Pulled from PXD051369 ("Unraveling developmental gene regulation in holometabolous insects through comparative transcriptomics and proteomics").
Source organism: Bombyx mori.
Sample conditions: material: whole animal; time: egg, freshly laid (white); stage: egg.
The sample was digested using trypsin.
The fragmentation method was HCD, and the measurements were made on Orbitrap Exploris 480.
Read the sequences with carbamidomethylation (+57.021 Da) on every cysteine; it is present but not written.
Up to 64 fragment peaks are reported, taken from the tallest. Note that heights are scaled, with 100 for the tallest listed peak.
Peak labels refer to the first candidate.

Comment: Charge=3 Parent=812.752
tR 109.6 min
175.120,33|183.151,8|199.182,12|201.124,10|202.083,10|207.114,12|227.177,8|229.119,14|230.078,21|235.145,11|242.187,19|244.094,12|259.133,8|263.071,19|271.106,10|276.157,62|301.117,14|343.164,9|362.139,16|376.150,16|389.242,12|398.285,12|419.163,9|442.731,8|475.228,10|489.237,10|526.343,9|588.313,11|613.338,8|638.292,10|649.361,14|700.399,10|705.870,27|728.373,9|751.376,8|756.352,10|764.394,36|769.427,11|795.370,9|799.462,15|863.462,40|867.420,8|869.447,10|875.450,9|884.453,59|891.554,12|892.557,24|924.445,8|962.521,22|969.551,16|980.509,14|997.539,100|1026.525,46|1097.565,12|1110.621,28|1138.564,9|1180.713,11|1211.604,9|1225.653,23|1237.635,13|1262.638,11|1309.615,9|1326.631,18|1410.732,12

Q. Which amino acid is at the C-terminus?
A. Glutamate (E).

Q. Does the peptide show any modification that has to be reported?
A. Yep: oxidation on M17.

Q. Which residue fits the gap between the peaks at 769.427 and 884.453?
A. The spacing comes out at 115.026. That corresponds to aspartate (D), residue mass 115.027.

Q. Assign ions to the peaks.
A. 276.16: y2 +KE, 389.24: y3 +L, 649.36: y5 +M(ox)L, 764.39: y6 +D, 863.46: y7 +V, 1026.53: y8 +Y, 1097.57: y9 +A, 1211.60: y10 +N, 1326.63: y11 +D, 242.19: b2 +KL, 398.29: b4 +GV, 526.34: b5 +Q, 769.43: b7 +NE, 884.45: b8 +D, 442.73: b8++, 997.54: b9 +L, 1110.62: b10 +I, 1225.65: b11 +D, 1410.73: b13 +NA, 705.87: b13++, 259.13: y2-NH3, 799.46: y7-CH4SO, 962.52: y8-CH4SO, 1262.64: y11-CH4SO, 1309.62: y11-NH3, 867.42: b8-NH3, 980.51: b9-NH3, 199.18: internal LI-CO, 201.12: internal DL-CO, 202.08: internal DN-CO, 227.18: internal LI, 229.12: internal DL, 230.08: internal DN, 244.09: internal NE, 263.07: internal DM(ox), 301.12: internal DNA, 343.16: internal IDN, 362.14: internal VDM(ox), 475.23: internal VDM(ox)L

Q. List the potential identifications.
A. KLGVQNEDLIDNAYVDM(ox)LLKE (99%)

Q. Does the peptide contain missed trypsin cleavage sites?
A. 2 left uncut: after K1 and K20.